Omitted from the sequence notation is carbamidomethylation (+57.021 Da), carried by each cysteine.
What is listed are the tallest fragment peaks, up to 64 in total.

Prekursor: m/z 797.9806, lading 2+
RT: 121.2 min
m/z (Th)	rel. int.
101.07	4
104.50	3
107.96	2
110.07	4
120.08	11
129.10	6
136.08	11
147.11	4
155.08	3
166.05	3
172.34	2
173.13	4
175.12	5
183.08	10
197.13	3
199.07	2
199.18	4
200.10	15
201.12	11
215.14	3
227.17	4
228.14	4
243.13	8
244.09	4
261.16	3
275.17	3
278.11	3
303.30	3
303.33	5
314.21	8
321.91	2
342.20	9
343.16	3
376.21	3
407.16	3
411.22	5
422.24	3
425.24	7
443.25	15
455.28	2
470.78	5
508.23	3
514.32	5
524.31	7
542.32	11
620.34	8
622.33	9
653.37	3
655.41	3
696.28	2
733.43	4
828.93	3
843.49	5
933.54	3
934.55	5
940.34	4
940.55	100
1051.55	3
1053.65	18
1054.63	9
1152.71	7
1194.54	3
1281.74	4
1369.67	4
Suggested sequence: SLLEVIPGSAQLVIR
ID confidence: secure
Runners-up: nothing close
Chemical formula: C72H127N19O21 | Calculated monoisotopic mass: 1593.9454 Da | Precursor mass error: +0.8 ppm | Intensity explained: 62% | Bond coverage: 7 of 14 | Neutral mass: 1593.947 Da | Stretches of unproven order: S1-L2, G8-I14
Ion assignments:
175.12 → y1
843.49 → y8
940.55 → y9
470.78 → y9^2
1053.65 → y10
1152.71 → y11
1281.74 → y12
201.12 → b2
314.21 → b3
443.25 → b4
542.32 → b5
655.41 → b6
425.24 → b4-H2O
524.31 → b5-H2O
173.13 → a2
514.32 → a5
155.08 → internal PG
199.18 → internal LL-CO
200.10 → internal AQ
215.14 → internal LE-CO
227.17 → internal LL
243.13 → internal LE
342.20 → internal LEV
455.28 → internal LLEV
101.07 → imm. Q

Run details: Digestion protease: trypsin. Fragment ions were generated by HCD.